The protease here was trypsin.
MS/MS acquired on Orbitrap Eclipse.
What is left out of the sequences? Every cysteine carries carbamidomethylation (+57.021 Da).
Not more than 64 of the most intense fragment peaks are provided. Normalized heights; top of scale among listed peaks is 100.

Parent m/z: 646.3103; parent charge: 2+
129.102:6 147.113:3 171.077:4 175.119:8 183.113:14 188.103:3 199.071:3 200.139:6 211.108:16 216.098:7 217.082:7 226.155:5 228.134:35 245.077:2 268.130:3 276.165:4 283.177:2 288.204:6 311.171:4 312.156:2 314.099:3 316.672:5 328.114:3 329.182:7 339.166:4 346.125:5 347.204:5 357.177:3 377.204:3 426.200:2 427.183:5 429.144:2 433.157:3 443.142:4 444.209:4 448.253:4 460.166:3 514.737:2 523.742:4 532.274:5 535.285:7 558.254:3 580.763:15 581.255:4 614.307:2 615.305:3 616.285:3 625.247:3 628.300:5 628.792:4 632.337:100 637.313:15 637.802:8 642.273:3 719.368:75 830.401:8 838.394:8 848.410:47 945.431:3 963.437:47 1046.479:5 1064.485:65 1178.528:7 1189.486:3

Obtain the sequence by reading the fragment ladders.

Precursor record: m/z 646.3103 | charge 2+ | neutral mass 1290.606 Da.

y ladder (C-terminus first), start = water + proton (19.018):
y1 175.119: +156.101 = R
y2 276.165: +101.046 = T
y3 347.204: +71.039 = A
y4 448.253: +101.049 = T
y5 535.285: +87.032 = S
y6 632.337: +97.052 = P
y7 719.368: +87.031 = S
y8 848.410: +129.042 = E
y9 963.437: +115.027 = D
y10 1064.485: +101.048 = T
y11 1178.528: +114.043 = N
The gap from the last y ion to the whole peptide (MH+) is 113.09, which corresponds to L/I

Here is the b series, read from the N-terminus and starting from a proton (1.007):
b2 228.134: +227.127 = perhaps A + R, or L/I + N, or Q + V (order unknown)
b3 329.182: +101.048 = T
b4 444.209: +115.027 = D

The peptide LNTDESPSTATR is the match, with a theoretical mass of 1290.605 Da. Caveat: nothing in these steps tells L from I.

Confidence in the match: very high
Marked peaks: y6 at 632.337 | y7 at 719.368 | y10 at 1064.485 | y8 at 848.410 | y9 at 963.437 | b2 at 228.134 | b2-NH3 at 211.108 | y11-H2O++ at 580.763 | y1 at 175.119 | y8-H2O at 830.401 | p-NH3++ at 637.802 | int TD at 217.082 | y5 at 535.285 | b3 at 329.182 | int NT at 216.098 | y11 at 1178.528 | a2 at 200.139 | y6++ at 316.672 | y10-H2O at 1046.479 | y3 at 347.204 | int TDE at 346.125 | b4-NH3 at 427.183 | y11-NH3++ at 581.255 | y10-H2O++ at 523.742 | y2 at 276.165 | b4 at 444.209 | b3-H2O at 311.171 | y4 at 448.253 | int TDES at 433.157 | y6-NH3 at 615.305 | int TDE-H2O at 328.114 | int NT-CO at 188.103 | b6-H2O at 642.273 | int TD-H2O at 199.071 | int NTDE at 460.166 | int PSTA at 357.177 | b4-H2O at 426.200 | int DE at 245.077 | b3-NH3 at 312.156